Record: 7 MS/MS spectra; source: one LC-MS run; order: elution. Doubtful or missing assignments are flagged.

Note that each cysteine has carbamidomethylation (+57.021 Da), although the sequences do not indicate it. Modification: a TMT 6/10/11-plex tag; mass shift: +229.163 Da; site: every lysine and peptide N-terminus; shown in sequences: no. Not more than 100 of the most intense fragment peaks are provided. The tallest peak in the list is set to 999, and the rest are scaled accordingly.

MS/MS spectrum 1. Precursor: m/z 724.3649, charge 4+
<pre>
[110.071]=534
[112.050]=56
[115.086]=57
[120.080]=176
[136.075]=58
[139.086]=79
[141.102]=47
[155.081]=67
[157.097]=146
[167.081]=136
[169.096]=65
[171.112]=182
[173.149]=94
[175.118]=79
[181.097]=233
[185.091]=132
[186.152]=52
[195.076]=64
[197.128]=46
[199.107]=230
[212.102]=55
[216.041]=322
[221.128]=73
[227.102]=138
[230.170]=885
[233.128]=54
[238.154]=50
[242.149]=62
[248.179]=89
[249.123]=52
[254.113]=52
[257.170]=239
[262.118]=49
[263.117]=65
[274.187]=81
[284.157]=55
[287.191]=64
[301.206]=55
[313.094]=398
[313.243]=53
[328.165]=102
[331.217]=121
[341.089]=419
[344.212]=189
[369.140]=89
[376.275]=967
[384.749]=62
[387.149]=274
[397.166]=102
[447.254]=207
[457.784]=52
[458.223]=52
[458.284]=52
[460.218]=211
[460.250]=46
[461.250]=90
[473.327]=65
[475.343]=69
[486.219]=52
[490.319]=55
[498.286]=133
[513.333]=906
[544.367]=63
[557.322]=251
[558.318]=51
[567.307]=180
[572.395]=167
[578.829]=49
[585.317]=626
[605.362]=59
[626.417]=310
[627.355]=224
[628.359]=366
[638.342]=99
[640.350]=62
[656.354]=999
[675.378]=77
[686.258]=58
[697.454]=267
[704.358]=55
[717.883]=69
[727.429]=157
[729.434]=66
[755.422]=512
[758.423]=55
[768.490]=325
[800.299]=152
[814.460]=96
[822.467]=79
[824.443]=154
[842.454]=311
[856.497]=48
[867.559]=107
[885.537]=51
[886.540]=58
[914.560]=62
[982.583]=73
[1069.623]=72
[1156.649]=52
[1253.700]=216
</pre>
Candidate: GGPGSAVSPYPT(ph)FNPSSDVAALHK
How sure: low
Alternatives: GGPGSAVSPY(ph)PTFNPSSDVAALHK [low]; GGPGSAVS(ph)PYPTFNPSSDVAALHK [very low]
Too few site-determining ions to place the modification firmly.
Neutral mass: 2893.430 Da
Interpreted peaks, taking the likeliest candidate:
mz,ion
110.071,imm(H)
120.080,imm(F)
136.075,imm(Y)
155.081,int. GP
157.097,int. SP-CO
167.081,int. SP-H2O
171.112,int. AV
185.091,int. SP
212.102,int. NP
230.170,whole tag
242.149,int. VAA
257.170,y2^2
262.118,int. FN
284.157,int. VSP
287.191,b1
344.212,b2
376.275,y1
384.749,y5^2
387.149,int. PSSD
486.219,int. PSSDV
498.286,b4
513.333,y2
557.322,a5
567.307,b5-H2O
578.829,y9^2
585.317,b5
626.417,y3
627.355,y10^2
628.359,a6
638.342,b6-H2O
656.354,b6
686.258,int. PYPT(ph)F
697.454,y4
727.429,a7
755.422,b7
768.490,y5
800.299,int. PYPT(ph)FN
814.460,a8
824.443,b8-H2O
842.454,b8
867.559,y6
982.583,y7
1069.623,y8
1156.649,y9
1253.700,y10

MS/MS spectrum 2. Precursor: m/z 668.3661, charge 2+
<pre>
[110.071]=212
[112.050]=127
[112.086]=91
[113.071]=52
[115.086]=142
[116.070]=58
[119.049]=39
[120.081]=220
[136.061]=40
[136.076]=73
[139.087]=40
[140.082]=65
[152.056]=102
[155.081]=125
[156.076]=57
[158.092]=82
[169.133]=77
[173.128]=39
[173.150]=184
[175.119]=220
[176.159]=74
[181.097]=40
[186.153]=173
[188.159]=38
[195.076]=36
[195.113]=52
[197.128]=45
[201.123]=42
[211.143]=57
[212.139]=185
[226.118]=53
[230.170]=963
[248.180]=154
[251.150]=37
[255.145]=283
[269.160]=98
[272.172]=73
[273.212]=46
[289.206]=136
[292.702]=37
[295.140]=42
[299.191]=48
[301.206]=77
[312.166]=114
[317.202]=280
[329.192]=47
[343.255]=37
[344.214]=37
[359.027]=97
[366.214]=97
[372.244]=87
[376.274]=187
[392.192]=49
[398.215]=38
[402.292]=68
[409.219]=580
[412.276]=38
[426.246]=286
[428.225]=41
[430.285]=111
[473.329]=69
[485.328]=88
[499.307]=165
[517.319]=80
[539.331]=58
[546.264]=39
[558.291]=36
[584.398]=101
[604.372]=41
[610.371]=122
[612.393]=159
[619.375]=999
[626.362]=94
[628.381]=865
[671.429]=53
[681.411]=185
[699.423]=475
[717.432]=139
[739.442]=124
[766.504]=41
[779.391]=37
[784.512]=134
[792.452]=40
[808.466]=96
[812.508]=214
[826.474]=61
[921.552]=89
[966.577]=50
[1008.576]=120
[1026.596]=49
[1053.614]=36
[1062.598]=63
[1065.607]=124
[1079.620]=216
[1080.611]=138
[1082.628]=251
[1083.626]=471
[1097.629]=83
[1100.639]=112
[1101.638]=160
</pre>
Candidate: SLS(ph)LSLPGPR
How sure: high
Chemical formula: C53[13C]4H100N14[15N]O19P; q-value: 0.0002; Neutral mass: 1334.718 Da; Residues whose order the peaks leave open: none
Interpreted peaks:
mz,ion
112.086,imm(R-NH3)
158.092,y1-NH3
175.119,y1
230.170,whole tag
255.145,y2-NH3
272.172,y2
289.206,a1
312.166,y3-NH3
317.202,b1
329.192,y3
402.292,a2
409.219,y4-NH3
412.276,b2-H2O
426.246,y4
430.285,b2
499.307,b3-H3PO4
539.331,y5
612.393,b4-H3PO4
619.375,parent-H3PO4^2
626.362,y6
699.423,b5-H3PO4
739.442,y7
779.391,b5-H2O
808.466,y8-H3PO4
812.508,b6-H3PO4
921.552,y9-H3PO4
966.577,b8-H3PO4

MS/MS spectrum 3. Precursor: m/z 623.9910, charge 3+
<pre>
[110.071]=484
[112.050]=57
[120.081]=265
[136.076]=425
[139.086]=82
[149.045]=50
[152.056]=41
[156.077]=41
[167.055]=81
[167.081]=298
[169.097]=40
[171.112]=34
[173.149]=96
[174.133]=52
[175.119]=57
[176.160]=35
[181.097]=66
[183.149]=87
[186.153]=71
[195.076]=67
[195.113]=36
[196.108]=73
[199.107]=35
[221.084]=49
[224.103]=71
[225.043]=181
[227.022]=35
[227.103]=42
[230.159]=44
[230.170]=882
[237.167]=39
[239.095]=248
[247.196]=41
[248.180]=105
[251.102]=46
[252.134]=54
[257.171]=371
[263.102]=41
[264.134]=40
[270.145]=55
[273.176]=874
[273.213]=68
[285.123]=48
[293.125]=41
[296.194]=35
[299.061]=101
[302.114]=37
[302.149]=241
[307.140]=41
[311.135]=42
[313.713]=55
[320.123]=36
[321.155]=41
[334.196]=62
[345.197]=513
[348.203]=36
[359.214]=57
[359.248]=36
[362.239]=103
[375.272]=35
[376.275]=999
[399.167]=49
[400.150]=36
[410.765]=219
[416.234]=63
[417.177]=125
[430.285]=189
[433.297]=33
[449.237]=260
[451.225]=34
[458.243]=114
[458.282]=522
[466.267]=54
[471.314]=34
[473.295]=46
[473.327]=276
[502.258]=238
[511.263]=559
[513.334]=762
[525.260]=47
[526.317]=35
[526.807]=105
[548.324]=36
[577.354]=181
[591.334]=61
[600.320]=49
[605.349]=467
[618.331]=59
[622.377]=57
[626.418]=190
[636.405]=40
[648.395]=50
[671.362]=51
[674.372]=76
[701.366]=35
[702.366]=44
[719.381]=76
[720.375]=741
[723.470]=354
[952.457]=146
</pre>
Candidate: DLFDYS(ph)PPLHK
How sure: high
Chemical formula: C79[13C]8H131N16[15N]2O25P; Neutral mass: 1868.951 Da; Residues whose order the peaks leave open: Y5-S6
Interpreted peaks:
mz,ion
110.071,imm(H)
120.081,imm(F)
136.076,imm(Y)
195.113,int. PP
230.170,whole tag
257.171,y2^2
263.102,int. FD
313.713,y3^2
345.197,b1
348.203,int. PLH
359.248,y1-NH3
362.239,y4^2
376.275,y1
410.765,y5^2
430.285,a2
458.282,b2
513.334,y2
526.807,y7-H3PO4^2
577.354,a3
591.334,parent-H3PO4^3
605.349,b3
626.418,y3
702.366,b4-H2O
720.375,b4
723.470,y4
952.457,b6-H3PO4

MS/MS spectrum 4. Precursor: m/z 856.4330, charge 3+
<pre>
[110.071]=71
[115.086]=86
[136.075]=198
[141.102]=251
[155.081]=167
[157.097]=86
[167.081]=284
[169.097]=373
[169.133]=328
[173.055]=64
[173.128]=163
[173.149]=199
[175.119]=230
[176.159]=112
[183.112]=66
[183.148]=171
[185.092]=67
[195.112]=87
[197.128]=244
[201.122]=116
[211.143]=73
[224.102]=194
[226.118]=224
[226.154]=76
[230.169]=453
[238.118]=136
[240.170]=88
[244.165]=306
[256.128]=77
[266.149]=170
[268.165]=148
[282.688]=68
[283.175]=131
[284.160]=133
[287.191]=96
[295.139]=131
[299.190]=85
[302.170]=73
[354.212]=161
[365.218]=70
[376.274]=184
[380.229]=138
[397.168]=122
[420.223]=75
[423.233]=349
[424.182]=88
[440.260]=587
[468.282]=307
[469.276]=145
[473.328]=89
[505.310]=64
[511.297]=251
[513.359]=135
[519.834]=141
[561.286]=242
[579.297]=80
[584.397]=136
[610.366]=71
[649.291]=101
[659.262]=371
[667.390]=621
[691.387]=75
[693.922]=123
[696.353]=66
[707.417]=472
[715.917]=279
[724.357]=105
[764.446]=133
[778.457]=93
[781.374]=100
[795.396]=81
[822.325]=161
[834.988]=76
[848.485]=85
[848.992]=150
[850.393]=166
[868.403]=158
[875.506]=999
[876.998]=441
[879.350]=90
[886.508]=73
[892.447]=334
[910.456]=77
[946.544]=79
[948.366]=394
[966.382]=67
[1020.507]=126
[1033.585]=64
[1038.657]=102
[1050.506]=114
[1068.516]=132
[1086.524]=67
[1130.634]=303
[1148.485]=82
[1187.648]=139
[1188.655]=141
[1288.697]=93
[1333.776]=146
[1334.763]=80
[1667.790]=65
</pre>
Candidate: S(ph)FDYGSLSLTGPSAPAPVAPPAR
How sure: high
Chemical formula: C110[13C]4H177N27[15N]O37P; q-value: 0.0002; Neutral mass: 2566.277 Da; Residues whose order the peaks leave open: F2-D3, L7-L9, P20-A22
Interpreted peaks:
mz,ion
136.075,imm(Y)
175.119,y1
230.169,whole tag
238.118,int. TGP-H2O
256.128,int. TGP
266.149,int. PAP
268.165,int. APV
284.160,int. SLT-H2O
302.170,int. SLT
354.212,y7^2
365.218,int. PAPV
397.168,b1
423.233,y4-NH3
440.260,y4
511.297,y5
561.286,b3-H3PO4
610.366,y6
659.262,b3
707.417,y7
778.457,y8
781.374,b5-H3PO4
822.325,b4
868.403,b6-H3PO4
875.506,y9
879.350,b5
946.544,y10
948.366,b6-H2O
966.382,b6
1033.585,y11
1068.516,b8-H3PO4
1130.634,y12
1148.485,b8-H2O
1187.648,y13
1188.655,y13+i
1288.697,y14

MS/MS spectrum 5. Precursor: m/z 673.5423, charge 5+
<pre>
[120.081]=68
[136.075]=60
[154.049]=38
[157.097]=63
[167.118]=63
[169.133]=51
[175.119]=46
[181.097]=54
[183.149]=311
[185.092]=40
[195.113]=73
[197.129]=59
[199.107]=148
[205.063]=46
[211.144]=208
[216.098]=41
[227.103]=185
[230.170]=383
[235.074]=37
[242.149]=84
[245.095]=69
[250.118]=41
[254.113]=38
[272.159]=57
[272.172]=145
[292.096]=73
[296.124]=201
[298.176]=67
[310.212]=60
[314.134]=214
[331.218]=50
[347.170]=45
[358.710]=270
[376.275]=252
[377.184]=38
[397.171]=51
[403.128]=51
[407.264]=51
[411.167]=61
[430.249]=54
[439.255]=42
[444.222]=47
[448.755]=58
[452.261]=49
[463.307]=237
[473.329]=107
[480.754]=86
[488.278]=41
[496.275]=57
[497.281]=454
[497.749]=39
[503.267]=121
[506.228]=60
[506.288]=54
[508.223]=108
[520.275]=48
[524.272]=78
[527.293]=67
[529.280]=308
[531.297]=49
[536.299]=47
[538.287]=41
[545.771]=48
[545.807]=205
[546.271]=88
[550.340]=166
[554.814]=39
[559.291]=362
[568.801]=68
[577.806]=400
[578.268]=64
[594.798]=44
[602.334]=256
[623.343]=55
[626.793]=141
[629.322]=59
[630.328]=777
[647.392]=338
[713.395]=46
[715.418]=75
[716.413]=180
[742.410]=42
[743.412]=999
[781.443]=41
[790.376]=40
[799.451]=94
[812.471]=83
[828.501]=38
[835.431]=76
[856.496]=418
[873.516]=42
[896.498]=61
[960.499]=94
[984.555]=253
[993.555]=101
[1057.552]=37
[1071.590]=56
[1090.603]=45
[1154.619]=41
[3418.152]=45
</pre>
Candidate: EAEALLQSM(ox)GLTPESPIVPPPM(ox)S(ph)PSSK
How sure: high
Chemical formula: C138[13C]8H242N31[15N]2O50PS2; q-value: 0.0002; Neutral mass: 3362.675 Da; Residues whose order the peaks leave open: E1-A2, M9-V18, P20-S23
Interpreted peaks:
mz,ion
157.097,int. SP-CO
167.118,int. PP-CO
169.133,int. VP-CO
181.097,int. TP-H2O
183.149,int. PI-CO
185.092,int. SP
195.113,int. PP
197.129,int. VP
199.107,int. TP
205.063,int. M(ox)G
211.144,int. PI
216.098,int. QS
227.103,int. PE
230.170,whole tag
235.074,int. SM(ox)
242.149,int. LQ
245.095,int. PM(ox)
272.159,int. GLT
292.096,int. SM(ox)G
296.124,int. PES-H2O
298.176,int. SPI
310.212,int. PIV
314.134,int. PES
331.218,a1
358.710,y5-H3PO4^2
376.275,y1
407.264,int. PIVP
430.249,b2
463.307,y2
480.754,y7-H3PO4^2
524.272,int. PESPI
529.280,y8-H3PO4^2
531.297,a3
546.271,y8-CH4SO^2
550.340,y3
559.291,b3
577.806,y9-H3PO4^2
578.268,y8^2
594.798,y9-CH4SO^2
602.334,a4
623.343,int. PESPIV
626.793,y9^2
630.328,b4
647.392,y4
715.418,a5
716.413,y5-H3PO4
743.412,b5
828.501,a6
856.496,b6
960.499,y7-H3PO4
984.555,b7
1057.552,y8-H3PO4
1071.590,b8
1154.619,b9-CH4SO

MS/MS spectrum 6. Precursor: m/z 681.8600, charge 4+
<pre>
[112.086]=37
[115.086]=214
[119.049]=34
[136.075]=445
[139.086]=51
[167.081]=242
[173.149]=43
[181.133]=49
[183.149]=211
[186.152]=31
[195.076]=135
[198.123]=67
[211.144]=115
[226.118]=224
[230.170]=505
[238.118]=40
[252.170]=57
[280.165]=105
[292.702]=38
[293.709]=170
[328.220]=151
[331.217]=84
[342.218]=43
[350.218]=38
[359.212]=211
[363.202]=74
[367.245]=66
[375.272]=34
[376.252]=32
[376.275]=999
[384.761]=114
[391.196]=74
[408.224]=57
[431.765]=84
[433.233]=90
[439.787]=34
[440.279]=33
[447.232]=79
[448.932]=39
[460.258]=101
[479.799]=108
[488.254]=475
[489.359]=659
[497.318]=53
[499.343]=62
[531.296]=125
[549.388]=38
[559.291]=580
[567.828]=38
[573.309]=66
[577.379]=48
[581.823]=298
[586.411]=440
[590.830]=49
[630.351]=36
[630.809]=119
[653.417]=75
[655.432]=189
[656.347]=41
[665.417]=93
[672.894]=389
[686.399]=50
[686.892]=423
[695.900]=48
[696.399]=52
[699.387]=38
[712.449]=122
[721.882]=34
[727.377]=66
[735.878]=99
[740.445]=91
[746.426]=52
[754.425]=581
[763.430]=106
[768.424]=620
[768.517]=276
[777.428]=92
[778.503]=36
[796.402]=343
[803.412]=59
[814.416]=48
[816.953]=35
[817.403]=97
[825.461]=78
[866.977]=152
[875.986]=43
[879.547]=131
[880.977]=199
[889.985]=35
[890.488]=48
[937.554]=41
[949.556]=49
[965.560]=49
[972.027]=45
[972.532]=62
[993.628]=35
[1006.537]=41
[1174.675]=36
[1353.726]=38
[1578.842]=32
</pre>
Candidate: EEAPAS(ph)PLRPLYPQIS(ph)PLK
How sure: high
Chemical formula: C113[13C]8H198N26[15N]2O38P2; Neutral mass: 2723.411 Da; Residues whose order the peaks leave open: S6-R9, P10-L11, Y12-S16
Interpreted peaks:
mz,ion
112.086,imm(R-NH3)
136.075,imm(Y)
183.149,int. PL-CO
198.123,int. PQ-CO
211.144,int. PL
226.118,int. PQ
230.170,whole tag
293.709,y3^2
328.220,y4-H3PO4^2
331.217,a1
359.212,b1
367.245,int. PLR
376.275,y1
384.761,y5-H3PO4^2
460.258,a2
488.254,b2
489.359,y2
497.318,y7-H3PO4^2
531.296,a3
559.291,b3
577.379,int. PLRPL
581.823,b9-H3PO4^2
586.411,y3
630.351,b10-H3PO4^2
630.809,b9^2
655.432,y4-H3PO4
656.347,b4
686.892,b11-H3PO4^2
699.387,a5
727.377,b5
735.878,b11^2
740.445,int. PLRPLY
768.424,b12-H3PO4^2
768.517,y5-H3PO4
796.402,b6-H3PO4
816.953,b13-H3PO4^2
880.977,b14-H3PO4^2
993.628,y7-H3PO4
1006.537,b8-H3PO4

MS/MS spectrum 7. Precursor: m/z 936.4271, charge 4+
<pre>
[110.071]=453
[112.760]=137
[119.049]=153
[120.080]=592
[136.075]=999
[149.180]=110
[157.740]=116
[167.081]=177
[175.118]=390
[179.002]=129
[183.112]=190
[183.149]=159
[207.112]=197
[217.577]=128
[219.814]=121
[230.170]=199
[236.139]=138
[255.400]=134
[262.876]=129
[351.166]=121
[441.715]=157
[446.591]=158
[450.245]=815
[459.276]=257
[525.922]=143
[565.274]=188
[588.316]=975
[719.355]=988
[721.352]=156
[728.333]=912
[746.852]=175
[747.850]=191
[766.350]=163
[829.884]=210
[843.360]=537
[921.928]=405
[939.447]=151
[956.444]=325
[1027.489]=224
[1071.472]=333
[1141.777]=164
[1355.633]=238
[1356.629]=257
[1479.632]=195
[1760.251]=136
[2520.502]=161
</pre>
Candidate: SAAEMYGSVTEHPS(ph)PSPLLSSSFDLDYDFQR
How sure: medium
Alternatives: SAAEMYGSVTEHPSPS(ph)PLLSSSFDLDYDFQR [very low]
Too few site-determining ions to place the modification firmly.
Neutral mass: 3741.679 Da
Interpreted peaks, taking the likeliest candidate:
mz,ion
110.071,imm(H)
120.080,imm(F)
136.075,imm(Y)
175.118,y1
230.170,whole tag
450.245,y3
459.276,b3
565.274,y4
588.316,b4
719.355,b5
728.333,y5
746.852,b12^2
829.884,b14-H3PO4^2
843.360,y6
921.928,b16-H3PO4^2
939.447,b7
956.444,y7
1071.472,y8
1355.633,b11
1356.629,b11+i
1479.632,y12

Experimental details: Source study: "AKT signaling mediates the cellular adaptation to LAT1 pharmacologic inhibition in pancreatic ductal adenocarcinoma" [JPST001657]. The sample was sourced from Homo sapiens. The proteins had been digested by trypsin. Recorded on Q Exactive.